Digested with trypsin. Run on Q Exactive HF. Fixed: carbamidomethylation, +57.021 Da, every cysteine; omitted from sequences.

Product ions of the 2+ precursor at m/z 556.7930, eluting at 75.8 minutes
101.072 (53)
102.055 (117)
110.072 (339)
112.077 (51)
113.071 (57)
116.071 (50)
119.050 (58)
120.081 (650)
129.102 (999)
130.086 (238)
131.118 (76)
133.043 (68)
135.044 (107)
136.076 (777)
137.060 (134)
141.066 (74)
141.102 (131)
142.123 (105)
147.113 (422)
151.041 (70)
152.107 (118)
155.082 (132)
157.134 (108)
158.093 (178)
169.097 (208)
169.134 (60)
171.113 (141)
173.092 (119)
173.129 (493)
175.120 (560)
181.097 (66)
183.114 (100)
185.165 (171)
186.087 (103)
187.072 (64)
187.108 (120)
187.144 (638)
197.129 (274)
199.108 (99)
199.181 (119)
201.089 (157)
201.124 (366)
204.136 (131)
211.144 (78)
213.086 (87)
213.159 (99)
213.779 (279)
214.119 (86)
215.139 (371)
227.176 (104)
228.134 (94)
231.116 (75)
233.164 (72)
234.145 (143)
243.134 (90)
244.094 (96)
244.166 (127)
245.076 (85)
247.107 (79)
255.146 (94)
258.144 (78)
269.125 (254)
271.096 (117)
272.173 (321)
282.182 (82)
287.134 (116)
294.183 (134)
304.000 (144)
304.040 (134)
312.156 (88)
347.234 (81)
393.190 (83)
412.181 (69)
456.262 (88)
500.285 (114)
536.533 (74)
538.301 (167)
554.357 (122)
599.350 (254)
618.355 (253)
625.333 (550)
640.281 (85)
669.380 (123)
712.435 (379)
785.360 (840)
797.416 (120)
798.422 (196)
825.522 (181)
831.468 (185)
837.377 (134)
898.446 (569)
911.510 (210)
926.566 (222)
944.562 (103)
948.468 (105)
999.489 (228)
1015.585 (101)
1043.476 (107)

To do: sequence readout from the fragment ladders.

The 2+ precursor ion, m/z 556.7930, has neutral mass 1111.571 Da.

y ladder, starting at 19.018 for water plus a proton, read from the C-terminus:
y1 175.120: +156.102 = R
y ion 538.301: +363.181 = an unresolved gap
y ion 625.333: +87.032 = S
y ion 785.360: +160.027 = C(+57.02)
y ion 898.446: +113.086 = L/I
y ion 999.489: +101.043 = T
The last y ion falls 113.09 short of MH+, which corresponds to L/I

These steps get as far as LTLCS{363.181}R, leaving the gaps open. L is written for L/I.

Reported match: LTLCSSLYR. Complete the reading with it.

Gap 363.181 -> SLY (363.179)
Whole peptide: calculated 1111.570 Da, measured 1111.571.

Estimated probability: 0.99
Peak annotations: C(cam) immonium at 133.04, Y immonium at 136.08, y1-NH3 at 158.09, y1 at 175.12, a2 at 187.14, b2-H2O at 197.13, b2 at 215.14, y6^2 at 393.19, y4 at 538.30, y5 at 625.33, y6 at 785.36, y7 at 898.45, y8 at 999.49